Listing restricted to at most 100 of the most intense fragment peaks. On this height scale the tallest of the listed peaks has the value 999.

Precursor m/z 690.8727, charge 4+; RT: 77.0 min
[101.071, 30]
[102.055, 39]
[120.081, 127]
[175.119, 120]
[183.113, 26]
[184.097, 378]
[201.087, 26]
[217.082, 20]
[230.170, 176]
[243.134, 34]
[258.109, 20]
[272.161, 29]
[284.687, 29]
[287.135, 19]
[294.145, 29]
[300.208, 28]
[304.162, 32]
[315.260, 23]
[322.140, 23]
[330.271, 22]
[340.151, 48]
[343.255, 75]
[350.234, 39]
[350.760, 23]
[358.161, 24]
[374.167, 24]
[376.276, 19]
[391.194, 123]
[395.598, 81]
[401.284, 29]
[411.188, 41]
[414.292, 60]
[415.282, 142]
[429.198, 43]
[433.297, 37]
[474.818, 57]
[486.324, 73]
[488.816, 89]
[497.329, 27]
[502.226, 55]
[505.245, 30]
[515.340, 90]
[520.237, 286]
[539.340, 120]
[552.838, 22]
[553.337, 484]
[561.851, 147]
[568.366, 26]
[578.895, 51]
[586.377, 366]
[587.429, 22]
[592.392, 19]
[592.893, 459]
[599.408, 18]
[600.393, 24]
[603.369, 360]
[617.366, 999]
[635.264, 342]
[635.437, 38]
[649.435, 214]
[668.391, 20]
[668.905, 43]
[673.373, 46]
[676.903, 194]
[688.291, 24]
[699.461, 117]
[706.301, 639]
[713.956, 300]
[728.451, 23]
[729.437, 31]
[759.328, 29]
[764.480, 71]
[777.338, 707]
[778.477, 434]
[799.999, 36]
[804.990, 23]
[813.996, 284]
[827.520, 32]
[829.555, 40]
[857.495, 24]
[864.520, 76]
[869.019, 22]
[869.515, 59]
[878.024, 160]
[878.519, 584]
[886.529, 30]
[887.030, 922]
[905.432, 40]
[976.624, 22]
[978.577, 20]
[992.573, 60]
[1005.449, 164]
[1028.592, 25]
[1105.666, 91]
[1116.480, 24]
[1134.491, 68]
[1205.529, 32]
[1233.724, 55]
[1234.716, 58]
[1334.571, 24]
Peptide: (+229.16)-LATALQK(+229.16)LEEAEK(+100.02)AADESER
Chance of being right: 0.90
Modifications: a TMT 6/10/11-plex tag on the N-terminus, a TMT 6/10/11-plex tag on K7 and succinylation on K13; Intensity explained: 55%; Cleavages seen: 19 of 19; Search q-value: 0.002; Measured neutral mass: 2759.462 Da; Order not fixed by the main ion series: none
Ion assignments: 101.07 [Imm-Q]; 102.06 [Imm-E]; 175.12 [y1]; 201.09 [int. EA]; 217.08 [int. ES]; 230.17 [intact tag]; 243.13 [int. LE]; 258.11 [int. AAD]; 287.14 [y2-NH3]; 304.16 [y2]; 315.26 [a1]; 340.15 [int. EK(+100.02)-H2O]; 343.26 [b1]; 358.16 [int. EK(+100.02)]; 374.17 [y3-NH3]; 391.19 [y3]; 411.19 [int. AEK(+100.02)-H2O]; 414.29 [b2]; 429.20 [int. AEK(+100.02)]; 486.32 [int. QK(+229.16)]; 497.33 [b3-H2O]; 502.23 [y4-H2O]; 515.34 [b3]; 520.24 [y4]; 568.37 [b4-H2O]; 586.38 [b4]; 592.89 [b7++]; 599.41 [int. LQK(+229.16)]; 600.39 [int. K(+229.16)LE]; 635.26 [y5]; 649.44 [b8++]; 688.29 [y6-H2O]; 699.46 [b5]; 706.30 [y6]; 713.96 [b9++]; 728.45 [int. QK(+229.16)LE]; 729.44 [int. K(+229.16)LEE]; 759.33 [y7-H2O]; 777.34 [y7]; 778.48 [b10++]; 804.99 [b11-H2O++]; 814.00 [b11++]; 827.52 [b6]; 869.52 [b12-H2O++]; 878.52 [b12++]; 992.57 [b13++]; 1005.45 [y8]; 1116.48 [y9-H2O]; 1134.49 [y9]; 1205.53 [y10]; 1334.57 [y11]

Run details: The sample under study is from Mus musculus. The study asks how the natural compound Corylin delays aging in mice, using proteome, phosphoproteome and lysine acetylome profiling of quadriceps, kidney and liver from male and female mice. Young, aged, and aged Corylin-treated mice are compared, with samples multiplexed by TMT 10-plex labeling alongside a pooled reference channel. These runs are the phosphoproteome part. The sample: strain: C57BL/6J; material: quadriceps muscle; extract: TiO2 phosphopeptide enrichment (acetyl-lysine flow-through); sex: male; mixed groups: young, aged, aged + Corylin, pooled reference. Proteins were digested with trypsin. MS/MS acquired on Orbitrap Fusion Lumos.